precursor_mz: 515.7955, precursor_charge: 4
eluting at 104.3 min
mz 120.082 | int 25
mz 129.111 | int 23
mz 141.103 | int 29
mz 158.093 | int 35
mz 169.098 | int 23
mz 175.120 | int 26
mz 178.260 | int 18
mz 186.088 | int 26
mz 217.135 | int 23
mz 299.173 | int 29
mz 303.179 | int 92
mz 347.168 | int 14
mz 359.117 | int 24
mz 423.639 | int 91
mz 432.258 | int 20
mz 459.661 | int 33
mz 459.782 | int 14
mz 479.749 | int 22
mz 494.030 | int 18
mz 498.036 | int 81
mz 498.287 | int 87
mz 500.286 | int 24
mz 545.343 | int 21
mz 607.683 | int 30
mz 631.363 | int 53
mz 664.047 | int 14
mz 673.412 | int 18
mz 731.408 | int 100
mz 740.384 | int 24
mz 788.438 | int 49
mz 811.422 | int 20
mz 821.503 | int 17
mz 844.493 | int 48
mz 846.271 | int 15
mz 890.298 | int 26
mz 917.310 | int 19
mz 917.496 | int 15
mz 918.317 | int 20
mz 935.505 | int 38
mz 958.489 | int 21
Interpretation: APAVNRPLVAIFAGNHGVTR
How sure: 90%
Modifications: none; Molecular formula: C92H150N30O24; Monoisotopic mass: 2059.1439 Da; Bond coverage: 9 of 19; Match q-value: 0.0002; Source protein: Nicotinate-nucleotide--dimethylbenzimidazole phosphoribosyltransferase (cobT, Q2K7G6); Protein positions: 60-79; Organism: Rhizobium etli; Stretches of unproven order: V4-V9, A10-I11, G14-H16, G17-T19
Peak annotations: 175.120 = y1; 432.258 = y4; 740.384 = y7; 811.422 = y8; 958.489 = y9; 479.749 = y9^2; 607.683 = y17^3; 631.363 = y18^3; 498.036 = y19^4; 169.098 = b2; 459.782 = b9^2; 158.093 = y1-NH3; 141.103 = a2; 120.082 = Imm-F; 498.287 = y19^4 isotope

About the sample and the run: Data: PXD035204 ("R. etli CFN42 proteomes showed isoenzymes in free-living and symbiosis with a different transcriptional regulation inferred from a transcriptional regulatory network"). The biological source of the sample is Rhizobium etli CFN 42. Conditions of this sample: strain: CFN42; material: bacteroids from root nodules; setting: symbiosis with Phaseolus vulgaris; time: 18 days post-inoculation. The digesting enzyme was trypsin. Instrument = LTQ; fragmentation = HCD.